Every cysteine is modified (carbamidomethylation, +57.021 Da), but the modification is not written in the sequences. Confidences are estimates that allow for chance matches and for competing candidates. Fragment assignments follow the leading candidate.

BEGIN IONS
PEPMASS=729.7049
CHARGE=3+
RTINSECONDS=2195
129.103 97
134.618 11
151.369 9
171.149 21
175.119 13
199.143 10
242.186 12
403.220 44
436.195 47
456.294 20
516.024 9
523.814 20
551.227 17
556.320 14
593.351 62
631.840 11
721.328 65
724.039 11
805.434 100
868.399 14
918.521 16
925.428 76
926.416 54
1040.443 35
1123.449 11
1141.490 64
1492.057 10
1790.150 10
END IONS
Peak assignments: 175.119 [y1 +R] | 436.195 [y3 +TC] | 551.227 [y4 +D] | 721.328 [y6 +GI] | 868.399 [y7 +F] | 925.428 [y8 +G] | 1040.443 [y9 +D] | 1141.490 [y10 +T] | 199.143 [b2 +VV] | 456.294 [b4 +TR] | 593.351 [b5 +H] | 805.434 [b7 +PD] | 403.220 [b7²⁺] | 918.521 [b8 +L] | 523.814 [b9²⁺ +K] | 631.840 [b11²⁺ +TD] | 171.149 [a2] | 724.039 [precursor-NH3³⁺] | 242.186 [internal LK]
Interpretation: VVTRHPDLKTDGFGIDTCR
P(correct): 99%
PTMs: only the fixed ones | Elemental formula: C93H151N29O30S | Calculated monoisotopic mass: 2186.0902 Da | Intensity explained: 74% | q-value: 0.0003 | From protein: Calpain small subunit 1 (CAPNS1, P04632) | Protein's organism: Homo sapiens | Measured neutral mass: 2186.093 Da | Residues whose order the peaks leave open: T3-R4, P6-D7, G14-I15, T17-C18

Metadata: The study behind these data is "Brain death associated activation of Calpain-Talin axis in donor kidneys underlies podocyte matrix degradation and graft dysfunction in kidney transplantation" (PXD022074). Species sampled: Homo sapiens. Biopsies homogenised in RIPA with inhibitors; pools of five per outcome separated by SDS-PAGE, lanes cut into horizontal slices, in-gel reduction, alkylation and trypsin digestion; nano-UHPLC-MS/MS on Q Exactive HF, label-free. Recorded for this sample: run type: fraction series; material: kidney cortex biopsy, pooled; fraction: gel slice 18. The digestion used trypsin. Acquisition was done on Q Exactive HF.